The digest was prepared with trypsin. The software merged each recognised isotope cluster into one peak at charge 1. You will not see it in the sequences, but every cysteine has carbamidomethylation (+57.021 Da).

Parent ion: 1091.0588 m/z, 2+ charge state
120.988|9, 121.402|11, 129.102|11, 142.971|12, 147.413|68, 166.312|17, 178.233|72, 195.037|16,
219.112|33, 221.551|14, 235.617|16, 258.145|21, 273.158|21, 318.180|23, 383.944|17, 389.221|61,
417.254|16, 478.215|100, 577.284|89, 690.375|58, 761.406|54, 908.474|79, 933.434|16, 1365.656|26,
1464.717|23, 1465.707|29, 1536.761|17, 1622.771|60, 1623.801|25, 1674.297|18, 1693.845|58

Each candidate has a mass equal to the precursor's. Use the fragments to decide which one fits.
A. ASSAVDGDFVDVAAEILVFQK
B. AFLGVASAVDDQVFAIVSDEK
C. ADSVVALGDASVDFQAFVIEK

Choice B, AFLGVASAVDDQVFAIVSDEK. Ion matches (b and y): 0 for A, 11 for B and 0 for C.

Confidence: almost certain
Assigned peaks: 478.215 (y(4)) | 577.284 (y(5)) | 908.474 (y(8)) | 389.221 (b(4)) | 1622.771 (y(15)) | 1693.845 (y(16)) | 690.375 (y(6)) | 761.406 (y(7)) | 219.112 (b(2)) | 1365.656 (y(12)) | 1464.717 (y(13)) | 318.180 (FLG internal) | 258.145 (y(2)-H2O) | 417.254 (FLGV internal) | 129.102 (y(1)-H2O)